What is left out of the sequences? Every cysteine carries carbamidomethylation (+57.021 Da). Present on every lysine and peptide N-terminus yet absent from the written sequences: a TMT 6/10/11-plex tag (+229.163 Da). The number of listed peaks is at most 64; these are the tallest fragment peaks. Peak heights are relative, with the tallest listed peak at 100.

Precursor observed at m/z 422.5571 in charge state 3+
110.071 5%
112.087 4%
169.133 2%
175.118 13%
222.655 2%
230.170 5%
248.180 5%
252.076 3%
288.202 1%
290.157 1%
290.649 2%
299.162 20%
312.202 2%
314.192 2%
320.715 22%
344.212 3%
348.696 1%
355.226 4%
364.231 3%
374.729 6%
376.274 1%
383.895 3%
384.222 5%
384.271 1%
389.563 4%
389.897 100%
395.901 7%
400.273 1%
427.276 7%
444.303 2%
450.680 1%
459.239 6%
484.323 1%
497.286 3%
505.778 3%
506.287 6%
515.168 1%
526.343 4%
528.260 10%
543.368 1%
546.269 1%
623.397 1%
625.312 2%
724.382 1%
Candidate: NDS(+79.97)PVLRR
Match confidence: firm
Modified residues: phosphorylation on S3
Elemental formula: C47[13C]4H90N16[15N]O18P
Calculated monoisotopic mass: 1264.6492 Da
Mass error: +0.2 ppm
Matched intensity: 70%
Cleavages seen: 6 of 7
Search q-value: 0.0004
Protein: Par-3 family cell polarity regulator beta a isoform X1 (pard3ba, A0A8M6YYR6)
Residues: 628-635
Observed mass: 1264.649 Da
Ion assignments: [(175.12, "y(1)"), (444.30, "y(3)"), (222.66, "y(3)++"), (543.37, "y(4)"), (320.72, "y(5)++"), (344.21, "b(1)"), (459.24, "b(2)"), (546.27, "b(7)++"), (314.19, "y(2)-NH3"), (427.28, "y(3)-NH3"), (526.34, "y(4)-NH3"), (623.40, "y(5)-NH3"), (312.20, "y(5)-NH3++"), (355.23, "y(6)-H3PO4++"), (528.26, "b(3)-H3PO4"), (625.31, "b(4)-H3PO4"), (724.38, "b(5)-H3PO4"), (497.29, "b(7)-H3PO4++"), (389.90, "prec-H3PO4+++"), (112.09, "R-NH3 immonium"), (230.17, "whole tag")]

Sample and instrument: Derived from Danio rerio. Experimental condition: material: liver; extract: IMAC phosphopeptide enrichment; tmt mix: wild type and elovl6 knockout livers. enzyme=trypsin. Run on Q Exactive Plus, fragmented with HCD.